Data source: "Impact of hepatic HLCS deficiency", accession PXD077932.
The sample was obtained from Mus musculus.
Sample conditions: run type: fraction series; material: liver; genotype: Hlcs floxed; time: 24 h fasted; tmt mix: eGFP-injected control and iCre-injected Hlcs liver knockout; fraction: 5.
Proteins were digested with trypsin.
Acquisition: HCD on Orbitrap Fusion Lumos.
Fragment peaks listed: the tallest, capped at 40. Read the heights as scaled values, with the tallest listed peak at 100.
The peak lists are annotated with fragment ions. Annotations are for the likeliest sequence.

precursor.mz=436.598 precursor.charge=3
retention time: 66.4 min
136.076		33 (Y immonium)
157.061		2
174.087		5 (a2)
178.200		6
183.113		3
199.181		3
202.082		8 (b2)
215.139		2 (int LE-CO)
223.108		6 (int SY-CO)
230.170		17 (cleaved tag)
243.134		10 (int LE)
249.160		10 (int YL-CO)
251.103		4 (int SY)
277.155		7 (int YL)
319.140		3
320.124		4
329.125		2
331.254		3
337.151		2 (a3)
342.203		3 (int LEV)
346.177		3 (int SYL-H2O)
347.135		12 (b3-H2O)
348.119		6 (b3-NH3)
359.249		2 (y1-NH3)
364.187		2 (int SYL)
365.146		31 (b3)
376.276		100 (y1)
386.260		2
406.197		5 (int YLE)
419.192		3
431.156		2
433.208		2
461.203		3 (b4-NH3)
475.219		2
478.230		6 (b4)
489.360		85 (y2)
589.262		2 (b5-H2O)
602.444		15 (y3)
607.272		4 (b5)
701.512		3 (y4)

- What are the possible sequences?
  NSYLEVLLK(tmt)
Probability correct: 99%

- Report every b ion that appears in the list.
  b2, b3, b4 and b5.

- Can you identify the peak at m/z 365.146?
  Identity of m/z 365.146: b3 - the first 3 residues (NSY), charge 1+.

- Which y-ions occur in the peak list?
  y1, y2, y3 and y4.

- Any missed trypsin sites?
  It has none.